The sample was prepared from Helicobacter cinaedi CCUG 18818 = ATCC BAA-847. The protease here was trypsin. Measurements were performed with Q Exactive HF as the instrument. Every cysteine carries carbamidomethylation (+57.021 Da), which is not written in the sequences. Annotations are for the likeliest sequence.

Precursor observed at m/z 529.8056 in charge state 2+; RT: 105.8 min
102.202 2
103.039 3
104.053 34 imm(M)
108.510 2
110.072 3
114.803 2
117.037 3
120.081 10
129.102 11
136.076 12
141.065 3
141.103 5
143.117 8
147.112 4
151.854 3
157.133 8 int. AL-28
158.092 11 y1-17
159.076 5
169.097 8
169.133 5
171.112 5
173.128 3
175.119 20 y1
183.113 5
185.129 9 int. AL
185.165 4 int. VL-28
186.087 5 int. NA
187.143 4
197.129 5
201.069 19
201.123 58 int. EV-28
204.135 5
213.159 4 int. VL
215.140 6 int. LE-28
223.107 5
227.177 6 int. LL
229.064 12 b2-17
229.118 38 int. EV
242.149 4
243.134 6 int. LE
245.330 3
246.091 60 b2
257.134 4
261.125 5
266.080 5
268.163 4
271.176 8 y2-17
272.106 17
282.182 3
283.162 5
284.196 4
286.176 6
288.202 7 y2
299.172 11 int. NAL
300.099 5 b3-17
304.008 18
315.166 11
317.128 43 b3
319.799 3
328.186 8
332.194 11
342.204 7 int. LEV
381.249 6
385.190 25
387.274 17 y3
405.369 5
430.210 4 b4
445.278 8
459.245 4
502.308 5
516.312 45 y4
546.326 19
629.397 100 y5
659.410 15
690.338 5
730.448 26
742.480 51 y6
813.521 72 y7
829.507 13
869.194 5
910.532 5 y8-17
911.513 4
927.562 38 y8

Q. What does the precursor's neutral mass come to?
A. The value is 1057.597 Da, the product of (m/z − 1.00728) and 2.

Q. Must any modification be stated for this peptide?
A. No, nothing to report.

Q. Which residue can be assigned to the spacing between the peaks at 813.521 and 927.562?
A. Subtraction gives 114.041, which matches the residue mass of asparagine (N) (114.043).

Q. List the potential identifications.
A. MNALLEVLR (prob. 0.99)

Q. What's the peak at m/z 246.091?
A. The signal at m/z 246.091 corresponds to b2, namely the first 2 residues (MN), charge 1+.